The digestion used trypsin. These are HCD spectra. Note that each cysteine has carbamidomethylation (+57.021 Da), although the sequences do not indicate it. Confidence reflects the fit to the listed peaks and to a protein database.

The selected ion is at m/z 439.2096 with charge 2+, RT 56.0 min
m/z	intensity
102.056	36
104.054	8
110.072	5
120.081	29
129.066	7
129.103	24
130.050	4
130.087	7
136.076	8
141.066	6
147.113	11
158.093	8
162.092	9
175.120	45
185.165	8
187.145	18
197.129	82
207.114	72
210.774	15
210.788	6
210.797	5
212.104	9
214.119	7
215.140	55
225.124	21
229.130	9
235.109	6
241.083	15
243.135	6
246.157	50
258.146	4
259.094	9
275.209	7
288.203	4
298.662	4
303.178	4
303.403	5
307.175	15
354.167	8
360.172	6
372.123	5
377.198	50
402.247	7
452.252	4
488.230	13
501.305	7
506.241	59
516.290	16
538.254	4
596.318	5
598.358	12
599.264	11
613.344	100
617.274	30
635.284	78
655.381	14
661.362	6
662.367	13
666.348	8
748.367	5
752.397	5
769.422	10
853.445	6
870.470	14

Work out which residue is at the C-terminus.
Arginine (R).

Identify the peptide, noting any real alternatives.
ELEEMAR (99%)

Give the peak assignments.
102.056: a1, 104.054: Imm-M, 158.093: y1-NH3, 175.120: y1, 215.140: a2, 225.124: b2-H2O, 229.130: y2-NH3, 241.083: EE-H2O internal, 243.135: b2, 246.157: y2, 259.094: EE internal, 354.167: b3-H2O, 360.172: y3-NH3, 377.198: y3, 488.230: y4-H2O, 506.241: y4, 617.274: y5-H2O, 635.284: y5, 748.367: y6
Likely interfering peptide: SFGGVTNGPPEKK [z=3] - 147.113: y1, 235.109: b2, 275.209: y2, 501.305: y4, 598.358: y5, 655.381: y6, 769.422: y7, 870.470: y8